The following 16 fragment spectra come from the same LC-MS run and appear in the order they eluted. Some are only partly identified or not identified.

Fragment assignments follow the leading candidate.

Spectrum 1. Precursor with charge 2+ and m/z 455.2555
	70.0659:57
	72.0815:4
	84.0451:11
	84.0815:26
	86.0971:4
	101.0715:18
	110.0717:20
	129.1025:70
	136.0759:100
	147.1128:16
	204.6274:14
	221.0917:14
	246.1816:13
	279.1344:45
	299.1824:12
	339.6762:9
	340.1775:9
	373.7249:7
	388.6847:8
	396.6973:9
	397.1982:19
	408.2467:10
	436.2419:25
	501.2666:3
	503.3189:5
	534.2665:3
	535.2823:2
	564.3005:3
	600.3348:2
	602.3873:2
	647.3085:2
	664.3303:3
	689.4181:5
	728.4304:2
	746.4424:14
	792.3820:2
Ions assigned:
m/z 147.1128: y1
m/z 246.1816: y2
m/z 503.3189: y4
m/z 602.3873: y5
m/z 689.4181: y6
m/z 746.4424: y7
m/z 373.7249: y7²⁺
m/z 221.0917: b2
m/z 535.2823: b5
m/z 664.3303: b6
m/z 129.1025: y1-H2O
m/z 728.4304: y7-H2O
m/z 647.3085: b6-NH3
m/z 72.0815: imm V
m/z 84.0451: imm E-H2O
m/z 84.0815: imm K-NH3
m/z 136.0759: imm Y
Interpretation: YGSVKEVK, very high, 99%
Backbone bonds with an ion: 7 of 7
Measured neutral mass: 908.496 Da

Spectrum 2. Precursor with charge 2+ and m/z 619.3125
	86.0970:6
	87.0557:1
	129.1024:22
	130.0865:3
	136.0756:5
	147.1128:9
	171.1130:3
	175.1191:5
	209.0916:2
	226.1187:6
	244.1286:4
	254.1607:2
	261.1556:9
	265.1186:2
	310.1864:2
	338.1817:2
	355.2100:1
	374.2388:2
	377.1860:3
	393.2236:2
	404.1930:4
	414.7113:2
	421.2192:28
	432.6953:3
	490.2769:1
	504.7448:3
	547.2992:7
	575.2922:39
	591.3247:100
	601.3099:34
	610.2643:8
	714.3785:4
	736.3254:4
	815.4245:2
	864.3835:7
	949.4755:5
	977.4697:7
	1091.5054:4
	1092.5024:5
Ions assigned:
m/z 147.1128: y1
m/z 261.1556: y2
m/z 374.2388: y3
m/z 736.3254: b6
m/z 864.3835: b7
m/z 432.6953: b7²⁺
m/z 977.4697: b8
m/z 1091.5054: b9
m/z 129.1024: y1-H2O
m/z 130.0865: y1-NH3
m/z 244.1286: y2-NH3
m/z 714.3785: y6-H2O
m/z 949.4755: a8
m/z 86.0970: imm L/I
m/z 87.0557: imm N
m/z 136.0756: imm Y
m/z 1092.5024: b9 iso1
Interpretation: YGRETEQLNK, very high, 99%
Backbone bonds with an ion: 4 of 9
Species: Mus musculus
Measured neutral mass: 1236.610 Da

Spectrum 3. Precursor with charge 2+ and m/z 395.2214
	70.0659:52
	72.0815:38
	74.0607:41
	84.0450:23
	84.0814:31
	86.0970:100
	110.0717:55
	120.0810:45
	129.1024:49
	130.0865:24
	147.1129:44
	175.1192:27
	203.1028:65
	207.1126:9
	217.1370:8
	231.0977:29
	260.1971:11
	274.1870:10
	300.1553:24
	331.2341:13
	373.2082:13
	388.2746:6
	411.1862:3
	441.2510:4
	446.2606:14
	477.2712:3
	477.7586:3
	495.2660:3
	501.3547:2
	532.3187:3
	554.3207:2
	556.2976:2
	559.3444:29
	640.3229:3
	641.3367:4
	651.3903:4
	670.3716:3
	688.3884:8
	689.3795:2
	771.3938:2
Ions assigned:
m/z 147.1129: y1
m/z 260.1971: y2
m/z 331.2341: y3
m/z 446.2606: y4
m/z 559.3444: y5
m/z 688.3884: y6
m/z 231.0977: b2
m/z 129.1024: y1-H2O
m/z 130.0865: y1-NH3
m/z 670.3716: y6-H2O
m/z 74.0607: a1
m/z 203.1028: a2
m/z 300.1553: int. IDA
m/z 84.0450: imm E-H2O
m/z 84.0814: imm K-NH3
m/z 86.0970: imm L/I
Interpretation: TEIDALK, very high, 99%
Backbone bonds with an ion: 6 of 6
Species: Mus musculus
Measured neutral mass: 788.428 Da

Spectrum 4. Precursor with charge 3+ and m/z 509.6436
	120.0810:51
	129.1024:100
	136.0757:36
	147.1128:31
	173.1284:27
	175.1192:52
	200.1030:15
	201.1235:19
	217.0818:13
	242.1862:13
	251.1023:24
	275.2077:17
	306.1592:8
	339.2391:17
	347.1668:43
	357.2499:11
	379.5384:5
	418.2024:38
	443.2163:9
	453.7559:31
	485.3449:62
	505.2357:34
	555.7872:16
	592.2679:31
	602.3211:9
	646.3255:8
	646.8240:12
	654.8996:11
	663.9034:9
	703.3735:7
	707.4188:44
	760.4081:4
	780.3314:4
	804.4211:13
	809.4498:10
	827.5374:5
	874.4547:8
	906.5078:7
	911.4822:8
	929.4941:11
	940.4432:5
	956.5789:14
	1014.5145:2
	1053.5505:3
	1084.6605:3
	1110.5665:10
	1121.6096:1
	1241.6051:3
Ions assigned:
m/z 147.1128: y1
m/z 275.2077: y2
m/z 485.3449: y4
m/z 827.5374: y7
m/z 956.5789: y8
m/z 663.9034: y11²⁺
m/z 707.4188: y12²⁺
m/z 201.1235: b2
m/z 929.4941: b8
m/z 129.1024: y1-H2O
m/z 654.8996: y11-H2O²⁺
m/z 911.4822: b8-H2O
m/z 173.1284: a2
m/z 339.2391: int. PLK
Interpretation: LSELKEQTIPLKK, very high, 99%
Backbone bonds with an ion: 8 of 12
Species: Mus musculus
Measured neutral mass: 1525.909 Da

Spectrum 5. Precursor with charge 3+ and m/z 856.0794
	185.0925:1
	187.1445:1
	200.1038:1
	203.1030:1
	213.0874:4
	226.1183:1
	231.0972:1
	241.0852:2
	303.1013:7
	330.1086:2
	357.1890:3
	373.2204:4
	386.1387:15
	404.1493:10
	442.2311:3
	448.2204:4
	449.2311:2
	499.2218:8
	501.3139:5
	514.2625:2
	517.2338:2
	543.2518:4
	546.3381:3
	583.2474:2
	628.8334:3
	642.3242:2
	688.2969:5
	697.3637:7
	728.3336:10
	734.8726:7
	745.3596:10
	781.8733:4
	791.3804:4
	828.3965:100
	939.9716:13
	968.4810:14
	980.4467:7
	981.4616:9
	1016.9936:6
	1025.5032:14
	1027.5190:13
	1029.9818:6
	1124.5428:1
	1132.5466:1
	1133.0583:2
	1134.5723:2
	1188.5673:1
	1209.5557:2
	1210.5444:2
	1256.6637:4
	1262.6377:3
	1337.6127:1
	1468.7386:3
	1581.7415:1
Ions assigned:
m/z 1027.5190: y9
m/z 514.2625: y9²⁺
m/z 1256.6637: y11
m/z 628.8334: y11²⁺
m/z 1468.7386: y13
m/z 734.8726: y13²⁺
m/z 939.9716: y19²⁺
m/z 968.4810: y20²⁺
m/z 1025.5032: y21²⁺
m/z 303.1013: b2
m/z 404.1493: b3
m/z 517.2338: b4
m/z 688.2969: b6
m/z 1016.9936: y21-NH3²⁺
m/z 1188.5673: y24-NH3²⁺
m/z 386.1387: b3-H2O
m/z 499.2218: b4-H2O
m/z 226.1183: int. GPA
m/z 442.2311: int. PDTK
Interpretation: (ac)-METLNGPAGGGAPDTKPQPAGQHHR, high, 90%
Backbone bonds with an ion: 8 of 24
Species: Mus musculus
Measured neutral mass: 2565.216 Da

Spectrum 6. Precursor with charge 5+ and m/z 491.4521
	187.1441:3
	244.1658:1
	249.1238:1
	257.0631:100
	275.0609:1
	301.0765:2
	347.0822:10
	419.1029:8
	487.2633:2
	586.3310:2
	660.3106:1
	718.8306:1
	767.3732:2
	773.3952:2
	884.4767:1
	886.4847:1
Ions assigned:
m/z 718.8306: y12²⁺
m/z 249.1238: b2
m/z 886.4847: b8-H2O
Interpretation: TFMIQIAVLANHQNGRDTHMR, low, 60%
Measured neutral mass: 2452.224 Da

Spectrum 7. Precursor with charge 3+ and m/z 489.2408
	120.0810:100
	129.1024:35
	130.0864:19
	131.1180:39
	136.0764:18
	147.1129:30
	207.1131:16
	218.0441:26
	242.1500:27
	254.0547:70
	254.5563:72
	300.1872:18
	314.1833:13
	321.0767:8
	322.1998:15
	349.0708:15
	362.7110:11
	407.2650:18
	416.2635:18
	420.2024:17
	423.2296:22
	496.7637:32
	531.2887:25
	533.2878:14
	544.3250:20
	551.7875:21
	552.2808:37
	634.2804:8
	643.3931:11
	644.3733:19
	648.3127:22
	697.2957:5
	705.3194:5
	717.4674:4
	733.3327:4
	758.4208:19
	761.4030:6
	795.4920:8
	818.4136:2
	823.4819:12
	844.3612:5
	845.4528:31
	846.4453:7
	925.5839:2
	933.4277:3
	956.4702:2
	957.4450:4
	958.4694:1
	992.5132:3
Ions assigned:
m/z 420.2024: y3
m/z 533.2878: y4
m/z 648.3127: y5
m/z 761.4030: y6
m/z 634.2804: b5
m/z 705.3194: b6
m/z 818.4136: b7
m/z 933.4277: b8
m/z 120.0810: imm F
Interpretation: DKFNEALDIMNR, high, 90%
Backbone bonds with an ion: 5 of 11
Species: Mus musculus
Measured neutral mass: 1464.701 Da

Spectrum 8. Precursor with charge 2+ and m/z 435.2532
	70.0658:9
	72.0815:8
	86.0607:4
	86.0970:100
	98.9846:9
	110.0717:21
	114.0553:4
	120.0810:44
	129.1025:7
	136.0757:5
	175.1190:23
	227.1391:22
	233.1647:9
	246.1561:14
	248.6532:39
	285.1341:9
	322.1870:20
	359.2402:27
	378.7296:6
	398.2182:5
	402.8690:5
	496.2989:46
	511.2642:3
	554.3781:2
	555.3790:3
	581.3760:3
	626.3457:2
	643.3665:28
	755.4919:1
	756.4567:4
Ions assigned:
m/z 175.1190: y1
m/z 246.1561: y2
m/z 359.2402: y3
m/z 496.2989: y4
m/z 248.6532: y4²⁺
m/z 643.3665: y5
m/z 322.1870: y5²⁺
m/z 756.4567: y6
m/z 378.7296: y6²⁺
m/z 114.0553: b1
m/z 227.1391: b2
m/z 511.2642: b4
m/z 626.3457: y5-NH3
m/z 86.0607: a1
m/z 285.1341: int. FH
m/z 398.2182: int. LFH
m/z 86.0970: imm L/I
m/z 110.0717: imm H
m/z 120.0810: imm F
Interpretation: (ac)-ALFHIAR, very high, 99%
Backbone bonds with an ion: 6 of 6
Species: Mus musculus
Measured neutral mass: 868.492 Da

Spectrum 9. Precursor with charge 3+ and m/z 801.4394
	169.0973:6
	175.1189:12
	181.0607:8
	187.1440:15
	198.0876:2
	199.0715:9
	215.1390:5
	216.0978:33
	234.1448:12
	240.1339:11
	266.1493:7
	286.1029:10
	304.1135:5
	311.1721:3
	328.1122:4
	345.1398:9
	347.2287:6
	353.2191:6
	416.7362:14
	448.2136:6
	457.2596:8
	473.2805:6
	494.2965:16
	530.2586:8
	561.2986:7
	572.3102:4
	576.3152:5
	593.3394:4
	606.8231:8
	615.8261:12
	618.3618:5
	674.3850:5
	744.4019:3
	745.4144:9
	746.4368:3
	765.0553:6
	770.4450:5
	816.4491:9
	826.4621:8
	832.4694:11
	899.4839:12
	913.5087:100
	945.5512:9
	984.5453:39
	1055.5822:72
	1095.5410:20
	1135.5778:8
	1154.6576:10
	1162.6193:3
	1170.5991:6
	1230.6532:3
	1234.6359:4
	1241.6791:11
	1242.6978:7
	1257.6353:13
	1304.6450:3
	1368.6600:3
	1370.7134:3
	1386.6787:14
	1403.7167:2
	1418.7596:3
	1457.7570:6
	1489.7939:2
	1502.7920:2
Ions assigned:
m/z 175.1189: y1
m/z 448.2136: y4
m/z 561.2986: y5
m/z 674.3850: y6
m/z 745.4144: y7
m/z 816.4491: y8
m/z 913.5087: y9
m/z 457.2596: y9²⁺
m/z 984.5453: y10
m/z 1055.5822: y11
m/z 1154.6576: y12
m/z 1241.6791: y13
m/z 1370.7134: y14
m/z 1457.7570: y15
m/z 593.3394: b6
m/z 832.4694: b9
m/z 416.7362: b9²⁺
m/z 945.5512: b10
m/z 473.2805: b10²⁺
m/z 1418.7596: b15
m/z 1489.7939: b16
m/z 216.0978: y4-NH3²⁺
m/z 311.1721: b3-NH3
m/z 576.3152: b6-NH3
m/z 744.4019: b8-NH3
m/z 572.3102: b12-H2O²⁺
m/z 1230.6532: b13-H2O
m/z 615.8261: b13-H2O²⁺
m/z 169.0973: int. PA
m/z 240.1339: int. APA
m/z 266.1493: int. PPA
m/z 286.1029: int. SES-H2O
m/z 304.1135: int. SES
m/z 353.2191: int. PAAI
Interpretation: QAKPPAPAAISESVAAPAALLSADR, very high, 99%
Backbone bonds with an ion: 15 of 24
Species: Mus musculus
Measured neutral mass: 2401.296 Da
Probably mixed in: SQESDGVEYIFISK (2+, m/z 801.39): y2 234.1448, b3 345.1398, y3 347.2287, y4 494.2965, y6 770.4450, y7 899.4839, y10 1170.5991, y11 1257.6353, y12 1386.6787

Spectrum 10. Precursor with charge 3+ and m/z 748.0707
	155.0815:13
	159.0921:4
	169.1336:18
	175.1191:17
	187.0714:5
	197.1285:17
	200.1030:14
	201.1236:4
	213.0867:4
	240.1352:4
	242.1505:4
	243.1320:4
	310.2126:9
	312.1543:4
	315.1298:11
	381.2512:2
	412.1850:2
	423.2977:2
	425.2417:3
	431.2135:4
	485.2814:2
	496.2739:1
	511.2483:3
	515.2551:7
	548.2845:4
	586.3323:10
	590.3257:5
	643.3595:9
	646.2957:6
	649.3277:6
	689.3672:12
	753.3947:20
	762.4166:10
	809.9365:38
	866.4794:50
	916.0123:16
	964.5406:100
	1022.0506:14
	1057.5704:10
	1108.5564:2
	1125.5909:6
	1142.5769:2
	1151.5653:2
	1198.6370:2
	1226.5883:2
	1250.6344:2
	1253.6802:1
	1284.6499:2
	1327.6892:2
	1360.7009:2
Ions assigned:
m/z 175.1191: y1
m/z 689.3672: y12²⁺
m/z 753.3947: y13²⁺
m/z 809.9365: y14²⁺
m/z 866.4794: y15²⁺
m/z 916.0123: y16²⁺
m/z 964.5406: y17²⁺
m/z 1022.0506: y18²⁺
m/z 1057.5704: y19²⁺
m/z 200.1030: b3
m/z 315.1298: b4
m/z 412.1850: b5
m/z 511.2483: b6
m/z 1360.7009: y12-NH3
m/z 169.1336: int. PV-CO
m/z 187.0714: int. AD
m/z 197.1285: int. PV
m/z 201.1236: int. SL
m/z 213.0867: int. DP
m/z 242.1505: int. LQ
m/z 310.2126: int. PVL
m/z 312.1543: int. DPV
m/z 423.2977: int. PVLL
m/z 425.2417: int. DPVL
Interpretation: GAADPVLLQTQVQEGFGSLRR, high, 90%
Backbone bonds with an ion: 9 of 20
Species: Mus musculus
Measured neutral mass: 2241.190 Da

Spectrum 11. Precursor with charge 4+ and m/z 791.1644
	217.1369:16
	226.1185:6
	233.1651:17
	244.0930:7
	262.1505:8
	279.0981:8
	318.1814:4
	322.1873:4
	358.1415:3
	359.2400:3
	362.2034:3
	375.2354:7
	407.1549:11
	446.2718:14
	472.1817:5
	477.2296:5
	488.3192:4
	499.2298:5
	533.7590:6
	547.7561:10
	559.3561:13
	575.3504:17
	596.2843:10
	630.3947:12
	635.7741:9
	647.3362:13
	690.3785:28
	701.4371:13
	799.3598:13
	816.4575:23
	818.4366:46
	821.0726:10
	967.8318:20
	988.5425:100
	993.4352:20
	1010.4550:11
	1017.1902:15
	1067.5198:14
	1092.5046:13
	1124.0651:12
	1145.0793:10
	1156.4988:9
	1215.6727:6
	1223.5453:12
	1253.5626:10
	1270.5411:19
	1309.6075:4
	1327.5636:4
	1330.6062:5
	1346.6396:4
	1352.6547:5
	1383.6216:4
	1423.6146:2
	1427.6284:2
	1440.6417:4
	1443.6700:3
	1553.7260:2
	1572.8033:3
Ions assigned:
m/z 359.2400: y3
m/z 446.2718: y4
m/z 559.3561: y5
m/z 630.3947: y6
m/z 701.4371: y7
m/z 816.4575: y8
m/z 1145.0793: y22²⁺
m/z 967.8318: y28³⁺
m/z 318.1814: b3
m/z 1067.5198: b20²⁺
m/z 1124.0651: b21²⁺
m/z 821.0726: b23³⁺
m/z 233.1651: a2
m/z 407.1549: int. DYQ
Interpretation: IFGANKNKPEDYQGGRTGEAIVDAALSALR, high, 90%
Backbone bonds with an ion: 11 of 29
Species: Mus musculus
Measured neutral mass: 3160.628 Da

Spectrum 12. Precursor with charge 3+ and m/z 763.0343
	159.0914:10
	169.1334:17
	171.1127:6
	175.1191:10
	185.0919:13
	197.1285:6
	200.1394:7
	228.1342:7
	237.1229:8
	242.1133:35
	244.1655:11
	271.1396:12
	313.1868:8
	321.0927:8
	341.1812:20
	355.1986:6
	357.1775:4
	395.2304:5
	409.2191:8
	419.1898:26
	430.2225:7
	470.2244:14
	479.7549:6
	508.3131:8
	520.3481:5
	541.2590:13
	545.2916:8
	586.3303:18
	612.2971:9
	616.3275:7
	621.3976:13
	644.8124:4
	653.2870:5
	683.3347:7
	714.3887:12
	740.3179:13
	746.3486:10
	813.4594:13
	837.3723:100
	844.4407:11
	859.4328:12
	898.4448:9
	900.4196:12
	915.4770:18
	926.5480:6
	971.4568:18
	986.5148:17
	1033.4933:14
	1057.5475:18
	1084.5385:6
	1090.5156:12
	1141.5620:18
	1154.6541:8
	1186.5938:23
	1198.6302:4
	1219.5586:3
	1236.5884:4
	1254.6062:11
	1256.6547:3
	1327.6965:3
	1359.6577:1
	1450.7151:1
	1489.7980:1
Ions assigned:
m/z 175.1191: y1
m/z 409.2191: y3
m/z 653.2870: y5
m/z 740.3179: y6
m/z 837.3723: y7
m/z 419.1898: y7²⁺
m/z 1033.4933: y9
m/z 1090.5156: y10
m/z 1219.5586: y11
m/z 395.2304: b4
m/z 508.3131: b5
m/z 621.3976: b6
m/z 1254.6062: b12
m/z 1450.7151: b14
m/z 1236.5884: b12-H2O
m/z 171.1127: a2
m/z 520.3481: int. PPVLI
Interpretation: TPPVLIMNDSEGPVPSEDFSR, very high, 99%
Backbone bonds with an ion: 11 of 20
Species: Mus musculus
Measured neutral mass: 2286.081 Da

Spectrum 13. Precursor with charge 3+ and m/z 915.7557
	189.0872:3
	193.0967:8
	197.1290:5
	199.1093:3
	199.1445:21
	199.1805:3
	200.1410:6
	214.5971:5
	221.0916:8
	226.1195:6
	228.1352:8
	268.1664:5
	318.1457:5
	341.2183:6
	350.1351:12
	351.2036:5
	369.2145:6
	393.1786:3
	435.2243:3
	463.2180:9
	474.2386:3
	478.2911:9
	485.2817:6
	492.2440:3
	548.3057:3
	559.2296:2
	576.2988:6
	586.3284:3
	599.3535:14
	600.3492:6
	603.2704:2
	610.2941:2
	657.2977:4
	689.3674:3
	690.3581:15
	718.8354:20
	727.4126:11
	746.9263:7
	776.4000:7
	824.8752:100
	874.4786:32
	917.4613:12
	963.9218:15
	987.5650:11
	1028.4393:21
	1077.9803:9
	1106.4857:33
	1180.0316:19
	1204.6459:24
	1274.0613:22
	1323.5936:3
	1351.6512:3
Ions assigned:
m/z 478.2911: y3
m/z 718.8354: y10²⁺
m/z 824.8752: y12²⁺
m/z 963.9218: y14²⁺
m/z 1028.4393: y15²⁺
m/z 1077.9803: y16²⁺
m/z 1106.4857: y17²⁺
m/z 1180.0316: y18²⁺
m/z 1274.0613: y20²⁺
m/z 1323.5936: y21²⁺
m/z 199.1445: b2
m/z 268.1664: b3-H2O
m/z 369.2145: b4-H2O
m/z 189.0872: int. ST
m/z 393.1786: int. STFG
m/z 435.2243: int. VSTF
Interpretation: VVSTFGVEYDPDNMQFHWDRFR, high, 90%
Backbone bonds with an ion: 10 of 21
Species: Mus musculus
Measured neutral mass: 2744.245 Da

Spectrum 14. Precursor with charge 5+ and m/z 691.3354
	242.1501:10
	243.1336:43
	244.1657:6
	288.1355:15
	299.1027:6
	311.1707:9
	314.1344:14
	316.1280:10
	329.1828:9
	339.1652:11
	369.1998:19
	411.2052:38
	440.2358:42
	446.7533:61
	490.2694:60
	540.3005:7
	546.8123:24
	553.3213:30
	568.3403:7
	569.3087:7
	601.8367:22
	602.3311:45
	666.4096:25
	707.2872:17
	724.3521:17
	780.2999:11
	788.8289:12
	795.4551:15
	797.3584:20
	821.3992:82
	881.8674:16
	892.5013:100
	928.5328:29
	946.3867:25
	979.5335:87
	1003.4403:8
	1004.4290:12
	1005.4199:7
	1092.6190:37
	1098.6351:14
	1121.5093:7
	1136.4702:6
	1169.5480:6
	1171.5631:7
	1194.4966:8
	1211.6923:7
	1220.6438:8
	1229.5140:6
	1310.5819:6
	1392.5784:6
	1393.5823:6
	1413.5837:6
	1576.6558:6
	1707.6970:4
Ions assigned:
m/z 369.1998: y3
m/z 440.2358: y4
m/z 553.3213: y5
m/z 666.4096: y6
m/z 795.4551: y7
m/z 892.5013: y8
m/z 446.7533: y8²⁺
m/z 979.5335: y9
m/z 490.2694: y9²⁺
m/z 1092.6190: y10
m/z 546.8123: y10²⁺
m/z 243.1336: b2
m/z 601.8367: y11-H2O²⁺
m/z 602.3311: y11-NH3²⁺
m/z 242.1501: int. QI
m/z 288.1355: int. WE-CO
m/z 311.1707: int. QIS-H2O
m/z 314.1344: int. EPS
m/z 316.1280: int. WE
m/z 329.1828: int. QIS
Interpretation: LEPSPESEAVEKDEDYWEVQISPELLAHGR, high, 90%
Backbone bonds with an ion: 9 of 29
Species: Mus musculus
Measured neutral mass: 3451.641 Da

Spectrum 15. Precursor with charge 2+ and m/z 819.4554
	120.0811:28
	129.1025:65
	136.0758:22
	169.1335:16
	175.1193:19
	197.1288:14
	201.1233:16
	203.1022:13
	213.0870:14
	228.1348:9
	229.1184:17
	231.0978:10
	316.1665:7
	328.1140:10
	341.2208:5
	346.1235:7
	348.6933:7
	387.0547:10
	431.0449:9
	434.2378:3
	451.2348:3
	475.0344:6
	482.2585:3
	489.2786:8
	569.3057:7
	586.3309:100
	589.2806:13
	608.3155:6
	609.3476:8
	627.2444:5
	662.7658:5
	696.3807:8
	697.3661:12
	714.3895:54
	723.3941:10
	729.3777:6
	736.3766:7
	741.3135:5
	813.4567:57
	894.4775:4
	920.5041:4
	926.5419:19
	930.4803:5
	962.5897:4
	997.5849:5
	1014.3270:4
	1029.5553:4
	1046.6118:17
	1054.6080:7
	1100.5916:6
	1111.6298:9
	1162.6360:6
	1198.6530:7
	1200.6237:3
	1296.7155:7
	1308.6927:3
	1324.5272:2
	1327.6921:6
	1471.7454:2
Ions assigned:
m/z 589.2806: y5
m/z 930.4803: y8
m/z 1029.5553: y9
m/z 1100.5916: y10
m/z 1296.7155: y12
m/z 229.1184: b2
m/z 129.1025: y1-H2O
m/z 696.3807: y13-H2O²⁺
m/z 201.1233: a2
Interpretation: DLLPVAVDILPESEK, high, 90%
Backbone bonds with an ion: 6 of 14
Measured neutral mass: 1636.896 Da
Probably mixed in: TEDPDLPAFYFDPLINPISHR (3+, m/z 819.74): y1 175.1193, b2 231.0978, b3 346.1235, y5 609.3476, y6 723.3941, y9 1046.6118

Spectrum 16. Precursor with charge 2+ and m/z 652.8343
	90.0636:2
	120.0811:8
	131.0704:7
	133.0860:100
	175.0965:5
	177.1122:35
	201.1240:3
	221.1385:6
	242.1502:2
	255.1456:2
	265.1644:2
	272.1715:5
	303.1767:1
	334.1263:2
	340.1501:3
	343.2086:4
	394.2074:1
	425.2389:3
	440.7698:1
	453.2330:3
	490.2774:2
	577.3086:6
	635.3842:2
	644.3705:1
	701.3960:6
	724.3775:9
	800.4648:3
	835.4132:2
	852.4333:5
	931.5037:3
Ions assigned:
m/z 272.1715: y2
m/z 343.2086: y3
m/z 490.2774: y4
m/z 577.3086: y5
m/z 724.3775: y6
m/z 852.4333: y7
m/z 340.1501: b3
m/z 453.2330: b4
m/z 255.1456: y2-NH3
m/z 835.4132: y7-NH3
m/z 425.2389: a4
m/z 120.0811: imm F
Interpretation: (pyro)-QIDLQFSFAPR, very high, 99%
Backbone bonds with an ion: 7 of 10
Species: Mus musculus
Measured neutral mass: 1303.654 Da
Probably mixed in: MMAIAPNVTVMVGELVGAR (3+, m/z 653.68): y3 303.1767, b3 334.1263, y6 644.3705, y7 701.3960, y8 800.4648, y9 931.5037

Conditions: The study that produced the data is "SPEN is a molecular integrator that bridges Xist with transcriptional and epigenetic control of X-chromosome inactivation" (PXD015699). The sample under study is from Mus musculus. Sample details: material: nuclear extract; extract: GFP-trap immunoprecipitate. Enzyme used for proteolysis: trypsin. Note that the data were acquired on Q Exactive HF-X with HCD fragmentation.